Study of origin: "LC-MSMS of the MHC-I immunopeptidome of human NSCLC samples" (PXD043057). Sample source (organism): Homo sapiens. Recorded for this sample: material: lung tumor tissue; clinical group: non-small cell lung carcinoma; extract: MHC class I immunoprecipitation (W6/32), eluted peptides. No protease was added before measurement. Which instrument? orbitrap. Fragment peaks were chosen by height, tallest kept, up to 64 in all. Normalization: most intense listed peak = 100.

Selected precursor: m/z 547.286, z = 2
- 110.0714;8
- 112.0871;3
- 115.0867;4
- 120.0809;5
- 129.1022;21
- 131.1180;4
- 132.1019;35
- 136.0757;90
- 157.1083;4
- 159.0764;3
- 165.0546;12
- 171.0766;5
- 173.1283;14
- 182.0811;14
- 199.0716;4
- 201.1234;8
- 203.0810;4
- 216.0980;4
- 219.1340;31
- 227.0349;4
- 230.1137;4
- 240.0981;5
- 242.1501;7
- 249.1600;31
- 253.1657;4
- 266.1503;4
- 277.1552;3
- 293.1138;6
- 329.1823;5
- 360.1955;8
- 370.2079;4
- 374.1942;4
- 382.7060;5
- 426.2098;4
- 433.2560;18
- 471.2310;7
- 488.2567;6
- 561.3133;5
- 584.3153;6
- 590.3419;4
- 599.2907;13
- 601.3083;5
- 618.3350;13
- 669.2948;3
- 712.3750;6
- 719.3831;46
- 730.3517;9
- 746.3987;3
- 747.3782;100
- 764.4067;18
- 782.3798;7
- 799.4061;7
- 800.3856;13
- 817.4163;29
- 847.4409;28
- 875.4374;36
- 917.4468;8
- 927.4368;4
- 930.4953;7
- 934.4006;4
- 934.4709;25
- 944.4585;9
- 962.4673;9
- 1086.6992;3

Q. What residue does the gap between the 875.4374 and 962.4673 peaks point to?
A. Taking the difference yields 87.0299, in agreement with serine (S), residue mass 87.0320.

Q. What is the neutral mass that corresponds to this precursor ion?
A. A neutral mass of 1092.557 Da follows from (m/z − 1.00728) × 2.

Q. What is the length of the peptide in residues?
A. Residue count: 9.

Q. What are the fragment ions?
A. 132.1019 [y1 +L], 219.1340 [y2 +S], 817.4163 [y7], 930.4953 [y8 +I], 277.1552 [b2 +YI], 433.2560 [b3 +R], 561.3133 [b4 +Q], 618.3350 [b5 +G], 747.3782 [b6 +E], 374.1942 [b6(2+)], 875.4374 [b7 +Q], 962.4673 [b8 +S], 201.1234 [y2-18], 329.1823 [y3-18], 799.4061 [y7-18], 800.3856 [y7-17], 601.3083 [b5-17], 730.3517 [b6-17], 944.4585 [b8-18], 249.1600 [a2], 590.3419 [a5], 719.3831 [a6], 847.4409 [a7], 934.4709 [a8], 216.0980 [internal QS], 471.2310 [internal RQGE], 112.0871 [immonium R-17], 136.0757 [immonium Y]

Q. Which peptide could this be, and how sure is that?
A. YIRQGEQSL [99%]

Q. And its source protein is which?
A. F-box only protein 9 (FBXO9, Q9UK97), residues 276 to 284.